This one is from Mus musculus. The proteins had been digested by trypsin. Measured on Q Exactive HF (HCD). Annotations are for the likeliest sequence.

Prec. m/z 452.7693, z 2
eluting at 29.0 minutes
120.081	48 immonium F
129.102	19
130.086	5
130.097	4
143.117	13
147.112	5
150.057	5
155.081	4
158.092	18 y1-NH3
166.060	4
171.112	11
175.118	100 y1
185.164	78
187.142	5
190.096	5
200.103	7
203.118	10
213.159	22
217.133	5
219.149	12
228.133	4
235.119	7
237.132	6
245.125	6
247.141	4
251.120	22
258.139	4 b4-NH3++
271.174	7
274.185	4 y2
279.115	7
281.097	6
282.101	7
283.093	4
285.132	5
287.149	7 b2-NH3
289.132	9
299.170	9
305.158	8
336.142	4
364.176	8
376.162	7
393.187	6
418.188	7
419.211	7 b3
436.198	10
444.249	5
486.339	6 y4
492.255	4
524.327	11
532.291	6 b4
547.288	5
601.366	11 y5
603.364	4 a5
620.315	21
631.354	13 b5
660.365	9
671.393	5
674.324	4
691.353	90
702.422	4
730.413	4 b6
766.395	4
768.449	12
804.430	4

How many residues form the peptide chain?
Residue count: 7.

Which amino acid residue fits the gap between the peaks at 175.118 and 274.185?
The distance between the peaks is 99.067, which fits the residue mass of valine (V), 99.068.

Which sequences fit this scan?
FRDIVVR, 98%

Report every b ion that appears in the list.
b3, b4, b5 and b6.

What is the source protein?
Chromodomain Y-like protein 2 (Cdyl2, Q9D5D8), residues 246 to 252.

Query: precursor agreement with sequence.
Error -5.5 ppm vs. calculated m/z 452.7718.